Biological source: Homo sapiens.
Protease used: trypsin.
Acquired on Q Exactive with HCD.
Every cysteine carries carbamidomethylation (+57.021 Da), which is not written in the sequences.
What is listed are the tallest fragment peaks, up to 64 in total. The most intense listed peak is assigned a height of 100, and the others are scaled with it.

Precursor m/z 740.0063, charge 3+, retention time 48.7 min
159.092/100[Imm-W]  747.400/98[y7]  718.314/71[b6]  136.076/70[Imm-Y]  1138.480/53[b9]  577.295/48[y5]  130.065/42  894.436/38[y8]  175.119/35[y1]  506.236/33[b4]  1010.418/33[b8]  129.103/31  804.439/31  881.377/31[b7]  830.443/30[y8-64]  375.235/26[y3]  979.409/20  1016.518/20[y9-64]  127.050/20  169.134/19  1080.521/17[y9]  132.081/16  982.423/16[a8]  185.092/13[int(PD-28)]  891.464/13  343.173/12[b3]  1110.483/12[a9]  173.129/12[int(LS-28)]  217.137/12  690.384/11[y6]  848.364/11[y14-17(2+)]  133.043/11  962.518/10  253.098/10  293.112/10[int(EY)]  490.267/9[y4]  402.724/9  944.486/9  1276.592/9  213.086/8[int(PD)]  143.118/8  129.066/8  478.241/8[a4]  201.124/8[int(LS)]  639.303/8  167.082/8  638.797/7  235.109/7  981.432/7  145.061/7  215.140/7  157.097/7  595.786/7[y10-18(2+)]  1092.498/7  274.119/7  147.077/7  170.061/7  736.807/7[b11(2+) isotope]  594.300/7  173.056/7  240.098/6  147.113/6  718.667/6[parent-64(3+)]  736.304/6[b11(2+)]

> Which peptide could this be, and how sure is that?
RGEYPDYQ[+0.9840]QWM[+15.9949]GLSDSIR
How sure: fairly confident, 95%

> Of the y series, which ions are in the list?
y1, y3, y4, y5, y6, y7, y8 and y9.